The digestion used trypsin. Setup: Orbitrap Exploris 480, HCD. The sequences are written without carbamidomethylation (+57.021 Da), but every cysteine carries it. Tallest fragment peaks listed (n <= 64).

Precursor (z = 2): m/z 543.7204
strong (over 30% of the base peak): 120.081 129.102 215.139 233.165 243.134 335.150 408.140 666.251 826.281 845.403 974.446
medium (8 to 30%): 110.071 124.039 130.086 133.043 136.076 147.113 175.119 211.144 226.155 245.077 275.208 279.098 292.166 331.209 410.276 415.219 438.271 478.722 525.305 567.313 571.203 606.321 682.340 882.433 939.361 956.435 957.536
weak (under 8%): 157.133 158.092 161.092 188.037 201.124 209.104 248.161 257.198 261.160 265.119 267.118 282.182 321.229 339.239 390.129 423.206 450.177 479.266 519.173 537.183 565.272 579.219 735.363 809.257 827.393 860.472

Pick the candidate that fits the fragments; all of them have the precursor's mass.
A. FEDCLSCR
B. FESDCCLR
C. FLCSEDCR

The answer is C. b and y ions matched to peaks: 3 for A, 2 for B and 8 for C.

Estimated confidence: very high
Fragment annotation: 120.081: immonium F | 133.043: immonium C(cam) | 158.092: y1-NH3 | 175.119: y1 | 233.165: a2 | 261.160: b2 | 335.150: y2 | 450.177: y3 | 579.219: y4 | 666.251: y5 | 809.257: y6-NH3 | 826.281: y6 | 939.361: y7